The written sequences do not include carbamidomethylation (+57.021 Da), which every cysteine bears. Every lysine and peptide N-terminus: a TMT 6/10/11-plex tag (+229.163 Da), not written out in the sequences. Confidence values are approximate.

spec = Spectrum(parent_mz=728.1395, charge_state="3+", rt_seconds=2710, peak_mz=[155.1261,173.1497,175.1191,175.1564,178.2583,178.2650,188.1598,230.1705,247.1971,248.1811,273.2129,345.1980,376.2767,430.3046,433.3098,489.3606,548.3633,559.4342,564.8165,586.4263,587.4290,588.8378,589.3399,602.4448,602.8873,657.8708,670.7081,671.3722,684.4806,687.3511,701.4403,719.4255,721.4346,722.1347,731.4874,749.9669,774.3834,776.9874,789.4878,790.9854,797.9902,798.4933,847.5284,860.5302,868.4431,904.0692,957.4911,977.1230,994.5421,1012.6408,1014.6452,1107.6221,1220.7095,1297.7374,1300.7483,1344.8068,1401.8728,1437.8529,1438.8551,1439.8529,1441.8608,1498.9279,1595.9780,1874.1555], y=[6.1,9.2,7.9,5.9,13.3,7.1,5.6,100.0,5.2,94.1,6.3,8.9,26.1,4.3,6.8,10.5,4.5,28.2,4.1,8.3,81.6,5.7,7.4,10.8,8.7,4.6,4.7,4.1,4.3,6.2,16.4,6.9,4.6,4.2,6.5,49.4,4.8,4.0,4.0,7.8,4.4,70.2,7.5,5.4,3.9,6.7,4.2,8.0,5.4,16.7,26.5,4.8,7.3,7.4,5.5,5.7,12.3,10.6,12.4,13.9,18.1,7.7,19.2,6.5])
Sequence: KPPPSKEELLK
Match probability: 99%
Modifications: only the fixed ones
Molecular formula: C90[13C]16H180N18[15N]4O25
Theoretical neutral mass: 2181.3908 Da
Explained intensity: 53%
Order taken from the database: P4-K6
Peak identities: y1 = 376.28; y2 = 489.36; y3 = 602.44; y4 = 731.49; y5 = 860.53; y8 = 1401.87; y8^2+ = 701.44; y9 = 1498.93; y9^2+ = 749.97; y10 = 1595.98; y10^2+ = 798.49; b1 = 587.43; b2 = 684.48; b8^2+ = 790.99; b9^2+ = 847.53; b10^2+ = 904.07; y10-H2O^2+ = 789.49; a1 = 559.43; p-H2O^3+ = 722.13; cleaved tag = 230.17

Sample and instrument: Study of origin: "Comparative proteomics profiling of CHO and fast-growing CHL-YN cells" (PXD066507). Sample from Cricetulus griseus. Sample conditions: tmt channels: CHO-K1-IgG cells, CHL-YN-IgG cells, lung tissue (triplicates); fraction: 24. The proteins underwent trypsin digestion. The instrument was Orbitrap Fusion Lumos, and the fragmentation method was HCD.